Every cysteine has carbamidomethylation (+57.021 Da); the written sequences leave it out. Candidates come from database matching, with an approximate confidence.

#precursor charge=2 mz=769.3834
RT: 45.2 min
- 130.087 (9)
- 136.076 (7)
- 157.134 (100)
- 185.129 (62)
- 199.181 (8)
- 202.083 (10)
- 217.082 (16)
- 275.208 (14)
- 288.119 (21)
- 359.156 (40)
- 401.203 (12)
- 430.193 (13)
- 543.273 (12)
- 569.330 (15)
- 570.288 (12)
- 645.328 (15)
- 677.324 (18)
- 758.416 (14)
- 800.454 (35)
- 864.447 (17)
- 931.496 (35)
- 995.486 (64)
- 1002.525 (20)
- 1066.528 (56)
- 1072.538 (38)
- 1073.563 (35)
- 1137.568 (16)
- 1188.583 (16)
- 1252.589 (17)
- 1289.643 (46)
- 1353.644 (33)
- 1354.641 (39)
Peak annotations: y2 +KK at 275.208, y7 at 864.447, y8 +M at 995.486, y9 +A at 1066.528, y10 +A at 1137.568, y11 +D at 1252.589, y12 +T at 1353.644, y12^2 at 677.324, b2 +AI at 185.129, b4 +TD at 401.203, b6 +AA at 543.273, y1-17 at 130.087, y7-64 at 800.454, y8-64 at 931.496, y9-64 at 1002.525, y10-64 at 1073.563, y12-64 at 1289.643, y12-64^2 at 645.328, a2 at 157.134, TD internal at 217.082, TDA internal at 288.119, TDAA internal at 359.156, y12 M+1 at 1354.641
Leading candidate: AITDAAMM[Oxidation]AEELKK
Estimated confidence: 0.98
Could also be: none
PTMs: oxidation on M8; Molecular formula: C64H112N16O23S2; Explained intensity: 85%; Backbone bonds with an ion: 7 of 13; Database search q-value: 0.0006; Observed mass: 1536.752 Da

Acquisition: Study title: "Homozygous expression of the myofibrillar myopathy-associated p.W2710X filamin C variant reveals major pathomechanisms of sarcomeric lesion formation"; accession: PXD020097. The sample is from Mus musculus. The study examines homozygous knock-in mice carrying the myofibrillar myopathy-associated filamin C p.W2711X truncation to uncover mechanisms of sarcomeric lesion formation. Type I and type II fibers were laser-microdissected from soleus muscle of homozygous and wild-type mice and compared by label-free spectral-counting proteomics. Conditions of this sample: material: soleus muscle fiber sarcoplasm, laser-microdissected; extract: tryptic digest. Digestion protease: trypsin. The spectra were recorded on Q Exactive.